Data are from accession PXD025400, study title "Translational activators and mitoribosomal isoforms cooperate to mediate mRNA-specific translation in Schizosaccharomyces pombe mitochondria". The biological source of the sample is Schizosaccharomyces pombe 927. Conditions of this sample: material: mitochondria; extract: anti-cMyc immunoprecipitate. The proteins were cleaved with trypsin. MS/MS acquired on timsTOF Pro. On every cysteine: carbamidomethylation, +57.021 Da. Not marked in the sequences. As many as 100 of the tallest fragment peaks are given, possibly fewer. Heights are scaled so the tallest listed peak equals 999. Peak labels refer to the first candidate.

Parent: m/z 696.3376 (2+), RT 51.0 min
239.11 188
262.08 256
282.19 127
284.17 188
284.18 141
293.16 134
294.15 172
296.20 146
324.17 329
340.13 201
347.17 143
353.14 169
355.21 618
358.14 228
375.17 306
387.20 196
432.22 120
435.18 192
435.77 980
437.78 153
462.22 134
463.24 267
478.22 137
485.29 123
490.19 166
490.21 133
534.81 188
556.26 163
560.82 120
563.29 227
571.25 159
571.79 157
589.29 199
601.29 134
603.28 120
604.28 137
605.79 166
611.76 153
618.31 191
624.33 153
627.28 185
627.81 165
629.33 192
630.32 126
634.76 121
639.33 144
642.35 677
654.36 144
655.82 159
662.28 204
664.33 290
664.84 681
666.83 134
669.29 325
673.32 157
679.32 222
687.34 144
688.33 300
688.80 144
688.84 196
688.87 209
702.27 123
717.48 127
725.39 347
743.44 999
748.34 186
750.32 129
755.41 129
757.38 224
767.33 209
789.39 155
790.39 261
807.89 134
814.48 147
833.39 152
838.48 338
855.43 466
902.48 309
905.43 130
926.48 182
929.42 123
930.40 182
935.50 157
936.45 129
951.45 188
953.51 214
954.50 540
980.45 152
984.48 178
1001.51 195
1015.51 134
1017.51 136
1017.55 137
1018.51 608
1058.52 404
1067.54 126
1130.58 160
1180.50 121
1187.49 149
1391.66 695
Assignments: y2 = 284.17, y3 = 355.21, y6 = 642.35, y7 = 789.39, y8 = 902.48, y9 = 1017.51, y10 = 1130.58, b2 = 262.08, b3 = 375.17, b4 = 490.19, b5 = 603.28, b6 = 750.32, y7-CH4SO = 725.39, y8-CH4SO = 838.48, y9-CH4SO = 953.51, b3-NH3 = 358.14, a3 = 347.17, p-H2O^2 = 687.34, p = 1391.66
First choice: M[+15.9949]NIDLM[+15.9949]SISAHK
Estimated confidence: 0.99
Mods: oxidation on M1 and oxidation on M6
Formula: C57H98N16O20S2
Calculated monoisotopic mass: 1390.6585 Da
Error: +1.6 ppm
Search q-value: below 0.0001
Source protein: Probable cysteine desulfurase, mitochondrial (SPBC21D10.11c, O74351)
Species: Schizosaccharomyces pombe
Observed mass: 1390.661 Da